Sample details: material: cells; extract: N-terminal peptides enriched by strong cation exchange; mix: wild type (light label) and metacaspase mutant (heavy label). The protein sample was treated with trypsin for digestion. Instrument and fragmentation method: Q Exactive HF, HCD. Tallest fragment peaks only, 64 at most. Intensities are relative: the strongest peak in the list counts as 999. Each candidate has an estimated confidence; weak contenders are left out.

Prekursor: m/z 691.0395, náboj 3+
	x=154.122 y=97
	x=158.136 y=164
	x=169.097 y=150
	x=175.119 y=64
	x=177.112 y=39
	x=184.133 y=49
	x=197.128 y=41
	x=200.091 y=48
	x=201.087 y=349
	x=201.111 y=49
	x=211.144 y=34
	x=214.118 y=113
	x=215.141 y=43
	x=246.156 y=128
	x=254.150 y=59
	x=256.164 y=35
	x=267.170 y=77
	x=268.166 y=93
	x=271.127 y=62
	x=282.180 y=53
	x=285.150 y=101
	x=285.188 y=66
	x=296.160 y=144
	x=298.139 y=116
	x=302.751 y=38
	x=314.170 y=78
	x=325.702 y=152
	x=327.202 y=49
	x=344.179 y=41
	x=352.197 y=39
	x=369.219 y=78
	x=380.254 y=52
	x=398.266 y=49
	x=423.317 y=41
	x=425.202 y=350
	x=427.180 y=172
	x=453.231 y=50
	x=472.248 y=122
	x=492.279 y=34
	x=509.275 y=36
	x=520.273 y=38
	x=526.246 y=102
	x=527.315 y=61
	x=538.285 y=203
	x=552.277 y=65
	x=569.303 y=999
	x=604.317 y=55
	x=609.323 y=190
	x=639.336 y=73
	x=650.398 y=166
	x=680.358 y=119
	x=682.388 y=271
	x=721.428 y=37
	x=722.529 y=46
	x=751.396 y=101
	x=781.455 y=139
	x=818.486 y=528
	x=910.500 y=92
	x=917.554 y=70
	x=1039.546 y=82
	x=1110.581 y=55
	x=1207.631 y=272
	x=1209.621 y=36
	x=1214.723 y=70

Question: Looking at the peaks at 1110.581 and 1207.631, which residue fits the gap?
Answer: The spacing of 97.050 matches proline (P), whose residue mass is 97.053.

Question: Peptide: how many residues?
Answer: It contains 20 residues.

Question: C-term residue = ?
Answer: The residue is arginine (R).

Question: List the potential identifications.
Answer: (pyro)-QLAELAAALPAEEVLPPEAR
Probability: 0.99

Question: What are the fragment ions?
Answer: [(169.10, "int PA"), (175.12, "y1"), (197.13, "a2"), (201.09, "int AE"), (211.14, "int LP"), (214.12, "int AAA"), (246.16, "y2"), (256.16, "int LAA"), (268.17, "a3"), (282.18, "int ALP"), (296.16, "b3"), (298.14, "int PAE"), (314.17, "int LAE"), (327.20, "int LAAA"), (425.20, "b4"), (427.18, "int PAEE"), (472.25, "y4"), (520.27, "y9++"), (526.25, "int PAEEV"), (538.29, "b5"), (552.28, "y5-NH3"), (569.30, "y5"), (604.32, "y11++"), (609.32, "b6"), (639.34, "int PAEEVL"), (680.36, "b7"), (682.39, "y6"), (751.40, "b8"), (781.46, "y7"), (910.50, "y8"), (1039.55, "y9"), (1110.58, "y10"), (1207.63, "y11")]

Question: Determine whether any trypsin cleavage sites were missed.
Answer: Missed sites: 0.